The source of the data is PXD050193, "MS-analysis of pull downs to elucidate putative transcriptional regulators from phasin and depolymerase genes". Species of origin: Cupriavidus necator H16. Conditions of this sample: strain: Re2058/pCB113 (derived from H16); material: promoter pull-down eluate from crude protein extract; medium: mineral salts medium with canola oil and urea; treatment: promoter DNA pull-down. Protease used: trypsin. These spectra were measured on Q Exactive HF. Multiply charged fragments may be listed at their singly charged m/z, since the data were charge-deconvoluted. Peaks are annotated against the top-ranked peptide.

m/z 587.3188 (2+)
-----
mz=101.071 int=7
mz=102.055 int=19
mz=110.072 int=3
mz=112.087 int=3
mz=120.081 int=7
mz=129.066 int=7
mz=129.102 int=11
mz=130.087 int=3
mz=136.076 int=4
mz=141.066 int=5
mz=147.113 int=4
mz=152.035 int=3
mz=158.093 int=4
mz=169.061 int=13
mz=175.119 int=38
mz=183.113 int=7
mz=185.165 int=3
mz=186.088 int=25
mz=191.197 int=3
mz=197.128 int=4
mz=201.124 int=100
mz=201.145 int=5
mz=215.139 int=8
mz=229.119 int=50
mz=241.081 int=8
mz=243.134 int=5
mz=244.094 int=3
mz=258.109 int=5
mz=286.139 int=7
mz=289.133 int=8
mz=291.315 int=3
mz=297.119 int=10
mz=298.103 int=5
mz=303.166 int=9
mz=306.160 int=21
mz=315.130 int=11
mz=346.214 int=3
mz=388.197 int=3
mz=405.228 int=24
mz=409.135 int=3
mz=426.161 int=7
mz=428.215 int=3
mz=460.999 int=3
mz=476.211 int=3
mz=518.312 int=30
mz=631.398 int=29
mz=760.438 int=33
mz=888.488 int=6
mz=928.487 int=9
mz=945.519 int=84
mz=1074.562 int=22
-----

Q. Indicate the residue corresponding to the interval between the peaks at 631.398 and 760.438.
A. The spacing comes out at 129.040. That corresponds to glutamate (E), residue mass 129.043.

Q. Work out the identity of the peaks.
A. 201.12: a(2), 945.52: y(8), 229.12: b(2), 175.12: y(1), 760.44: y(6), 518.31: y(4), 631.40: y(5), 186.09: int(GQ), 405.23: y(3), 1074.56: y(9), 306.16: y(2), 102.06: E immonium, 315.13: int(EGQ), 297.12: int(EGQ-H2O), 928.49: y(8)-NH3, 289.13: y(2)-NH3, 215.14: int(EL-CO), 286.14: b(3), 101.07: Q immonium, 258.11: int(QE), 243.13: int(EL), 158.09: y(1)-NH3, 428.22: int(GQEL), 388.20: y(3)-NH3, 112.09: R-NH3 immonium

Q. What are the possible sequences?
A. VEGQELLVMR (prob. 0.99)